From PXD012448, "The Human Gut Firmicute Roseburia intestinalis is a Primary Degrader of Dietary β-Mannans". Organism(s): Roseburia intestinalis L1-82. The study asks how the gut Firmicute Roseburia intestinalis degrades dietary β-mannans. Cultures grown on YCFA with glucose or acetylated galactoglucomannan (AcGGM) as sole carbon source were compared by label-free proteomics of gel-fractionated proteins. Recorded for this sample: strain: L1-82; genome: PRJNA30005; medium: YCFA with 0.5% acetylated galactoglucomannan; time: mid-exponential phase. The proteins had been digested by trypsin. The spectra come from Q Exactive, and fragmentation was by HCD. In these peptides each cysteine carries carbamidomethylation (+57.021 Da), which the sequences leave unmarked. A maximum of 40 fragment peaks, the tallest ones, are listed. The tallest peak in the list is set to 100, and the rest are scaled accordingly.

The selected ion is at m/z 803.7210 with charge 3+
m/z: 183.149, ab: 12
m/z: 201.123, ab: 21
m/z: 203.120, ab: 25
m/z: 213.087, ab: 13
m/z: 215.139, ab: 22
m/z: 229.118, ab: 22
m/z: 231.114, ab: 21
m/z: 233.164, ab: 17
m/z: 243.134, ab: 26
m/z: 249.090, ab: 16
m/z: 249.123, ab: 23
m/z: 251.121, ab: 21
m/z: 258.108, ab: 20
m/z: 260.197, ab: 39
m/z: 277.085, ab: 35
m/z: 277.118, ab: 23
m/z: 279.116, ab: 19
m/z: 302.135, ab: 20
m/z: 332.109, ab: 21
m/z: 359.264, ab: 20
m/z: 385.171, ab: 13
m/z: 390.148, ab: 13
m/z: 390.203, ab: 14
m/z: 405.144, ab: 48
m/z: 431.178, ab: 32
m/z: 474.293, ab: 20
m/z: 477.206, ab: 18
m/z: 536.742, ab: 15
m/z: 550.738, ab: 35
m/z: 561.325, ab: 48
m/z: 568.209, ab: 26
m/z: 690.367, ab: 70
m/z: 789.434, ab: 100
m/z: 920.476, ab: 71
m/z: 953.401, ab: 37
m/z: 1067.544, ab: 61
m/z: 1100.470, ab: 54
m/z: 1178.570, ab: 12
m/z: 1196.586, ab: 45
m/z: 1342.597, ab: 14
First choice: M[+15.9949]EQYKQEFIEFMVESDVLK, probability 0.99
Molecular formula: C108H165N23O35S2
Bonds covered: 14 of 18
Identified fragments: 789.434 y7, 920.476 y8, 690.367 y6, 1067.544 y9, 1100.470 b8, 561.325 y5, 405.144 b3, 1196.586 y10, 260.197 y2, 953.401 b7, 277.085 b2, 550.738 b8 2+, 431.178 internal VESD, 243.134 internal IE, 568.209 b4, 203.120 internal MV-CO, 249.123 internal EF-CO, 277.118 internal EF, 215.139 internal IE-CO, 229.118 internal VE, 332.109 internal ESD, 251.121 internal FM-CO, 231.114 internal MV, 201.123 internal VE-CO, 258.108 internal EQ, 359.264 y3, 302.135 internal SDV, 474.293 y4, 279.116 internal FM, 477.206 b7 2+, 249.090 a2, 390.203 internal EFI, 1342.597 b10, 213.087 b2-CH4SO, 1178.570 y10-H2O